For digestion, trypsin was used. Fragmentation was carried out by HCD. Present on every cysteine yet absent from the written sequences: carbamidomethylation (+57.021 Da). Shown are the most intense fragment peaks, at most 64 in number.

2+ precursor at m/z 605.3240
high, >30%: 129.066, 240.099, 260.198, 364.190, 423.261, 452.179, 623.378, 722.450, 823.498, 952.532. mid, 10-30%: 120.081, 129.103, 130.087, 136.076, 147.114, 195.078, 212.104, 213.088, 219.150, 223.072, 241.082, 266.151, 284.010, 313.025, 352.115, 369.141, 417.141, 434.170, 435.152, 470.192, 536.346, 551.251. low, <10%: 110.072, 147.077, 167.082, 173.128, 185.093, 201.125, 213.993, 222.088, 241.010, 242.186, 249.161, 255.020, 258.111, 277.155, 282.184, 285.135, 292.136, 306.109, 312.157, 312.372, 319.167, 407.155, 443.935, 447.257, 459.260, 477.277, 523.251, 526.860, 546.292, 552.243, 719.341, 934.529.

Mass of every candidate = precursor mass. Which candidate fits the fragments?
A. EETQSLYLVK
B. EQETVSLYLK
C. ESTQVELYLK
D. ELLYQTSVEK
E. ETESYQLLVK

Choice B, EQETVSLYLK. b and y ions that find a matching peak: 2 for A, 9 for B, 4 for C, 1 for D and 1 for E.

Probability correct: 99%
Fragment matches: 129.103 is y1-H2O; 130.087 is y1-NH3; 136.076 is Imm-Y; 147.114 is y1; 173.128 is internal TV-CO; 201.125 is internal TV; 240.099 is b2-H2O; 241.082 is b2-NH3; 242.186 is y2-H2O; 249.161 is internal LY-CO; 258.111 is b2; 260.198 is y2; 277.155 is internal LY; 364.190 is internal SLY; 369.141 is b3-H2O; 423.261 is y3; 470.192 is b4-H2O; 536.346 is y4; 623.378 is y5; 722.450 is y6; 823.498 is y7; 934.529 is y8-H2O; 952.532 is y8